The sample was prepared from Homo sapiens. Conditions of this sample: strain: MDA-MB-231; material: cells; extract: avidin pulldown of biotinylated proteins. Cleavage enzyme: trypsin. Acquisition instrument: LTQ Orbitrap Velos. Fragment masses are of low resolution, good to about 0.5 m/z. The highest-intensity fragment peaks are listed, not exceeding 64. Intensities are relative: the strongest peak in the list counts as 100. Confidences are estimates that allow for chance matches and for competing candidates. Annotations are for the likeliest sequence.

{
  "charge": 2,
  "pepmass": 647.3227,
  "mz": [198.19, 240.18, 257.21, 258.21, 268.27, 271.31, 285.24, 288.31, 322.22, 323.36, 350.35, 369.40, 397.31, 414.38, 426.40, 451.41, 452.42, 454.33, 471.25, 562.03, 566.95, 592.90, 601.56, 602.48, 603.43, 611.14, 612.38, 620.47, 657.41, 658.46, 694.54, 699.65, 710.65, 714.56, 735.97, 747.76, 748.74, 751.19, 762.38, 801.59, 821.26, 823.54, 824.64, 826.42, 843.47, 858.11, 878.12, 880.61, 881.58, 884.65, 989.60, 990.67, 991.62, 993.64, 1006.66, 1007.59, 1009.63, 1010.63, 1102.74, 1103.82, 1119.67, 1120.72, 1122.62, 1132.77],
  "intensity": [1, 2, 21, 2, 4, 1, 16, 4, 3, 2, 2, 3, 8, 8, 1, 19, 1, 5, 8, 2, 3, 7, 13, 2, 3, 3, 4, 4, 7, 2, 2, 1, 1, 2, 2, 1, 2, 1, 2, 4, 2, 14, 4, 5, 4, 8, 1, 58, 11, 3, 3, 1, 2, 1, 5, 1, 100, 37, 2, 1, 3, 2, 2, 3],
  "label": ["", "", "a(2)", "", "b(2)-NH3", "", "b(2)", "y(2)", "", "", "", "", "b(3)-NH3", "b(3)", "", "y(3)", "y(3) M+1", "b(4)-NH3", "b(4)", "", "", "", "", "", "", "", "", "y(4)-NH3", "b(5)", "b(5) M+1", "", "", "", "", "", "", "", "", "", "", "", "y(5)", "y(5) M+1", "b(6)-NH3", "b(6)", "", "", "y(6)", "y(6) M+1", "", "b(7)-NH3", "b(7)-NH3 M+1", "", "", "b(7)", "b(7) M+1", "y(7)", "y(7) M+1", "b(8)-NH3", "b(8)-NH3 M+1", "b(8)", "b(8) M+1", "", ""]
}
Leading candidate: [Carbamidomethyl]-NLEGWWYIR
Estimated probability: 75%
Could also be: none of these (25%)
Neutral mass: 1292.631 Da